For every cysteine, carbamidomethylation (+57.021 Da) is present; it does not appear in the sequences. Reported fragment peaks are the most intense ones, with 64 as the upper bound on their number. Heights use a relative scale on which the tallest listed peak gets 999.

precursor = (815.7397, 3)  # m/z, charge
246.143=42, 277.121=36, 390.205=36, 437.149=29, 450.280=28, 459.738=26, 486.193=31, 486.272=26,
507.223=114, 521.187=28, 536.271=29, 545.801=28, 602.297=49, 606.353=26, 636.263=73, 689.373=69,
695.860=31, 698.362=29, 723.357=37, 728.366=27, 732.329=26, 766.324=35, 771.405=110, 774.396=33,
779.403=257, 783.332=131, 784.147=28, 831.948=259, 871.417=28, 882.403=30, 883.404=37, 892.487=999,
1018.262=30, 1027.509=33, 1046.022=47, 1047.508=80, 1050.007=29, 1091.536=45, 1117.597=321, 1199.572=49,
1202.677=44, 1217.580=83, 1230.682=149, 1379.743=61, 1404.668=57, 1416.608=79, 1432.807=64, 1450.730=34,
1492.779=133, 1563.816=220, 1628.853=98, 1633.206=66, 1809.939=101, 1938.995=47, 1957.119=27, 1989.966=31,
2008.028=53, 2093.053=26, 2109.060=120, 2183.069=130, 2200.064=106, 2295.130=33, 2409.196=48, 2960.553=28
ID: LGGHITAEIPQIFDAVFECTLN
Probability correct: 99%
Modifications: only the fixed ones
Molecular formula: C110H169N27O34S
Calculated monoisotopic mass: 2444.2046 Da
Precursor error: -3.0 ppm
Explained intensity: 65%
Cleavages seen: 12 of 21
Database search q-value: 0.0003
From protein: Exportin-1 (Xpo1, Q6P5F9)
Species: Mus musculus
Peptide ends: one end was not made by the enzyme
Ions assigned:
mz,ion
246.143,y2
390.205,b8^2+
437.149,internal FEC
486.272,b10-18^2+
507.223,y4
636.263,y5
689.373,b13^2+
779.403,b8
783.332,y6
831.948,b16^2+
882.403,y7
892.487,b9
1050.007,b19^2+
1091.536,b20-18^2+
1117.597,b11
1230.682,b12
1492.779,b14
1563.816,b15
1809.939,b17
1938.995,b18
2183.069,b20-17
2200.064,b20
2295.130,b21-18

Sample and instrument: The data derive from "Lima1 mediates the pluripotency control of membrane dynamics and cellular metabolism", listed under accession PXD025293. This sample is of Mus musculus origin. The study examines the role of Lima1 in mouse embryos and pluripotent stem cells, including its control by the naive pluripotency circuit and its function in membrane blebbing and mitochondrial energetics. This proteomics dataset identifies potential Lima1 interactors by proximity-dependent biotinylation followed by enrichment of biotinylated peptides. Experimental condition: treatment: proximity-dependent biotinylation of Lima1 interactors; extract: anti-biotin antibody enrichment of biotinylated peptides. Proteins were subjected to digestion with trypsin. Spectra from timsTOF Pro. Charge deconvolution was applied to those fragments whose charge was readable.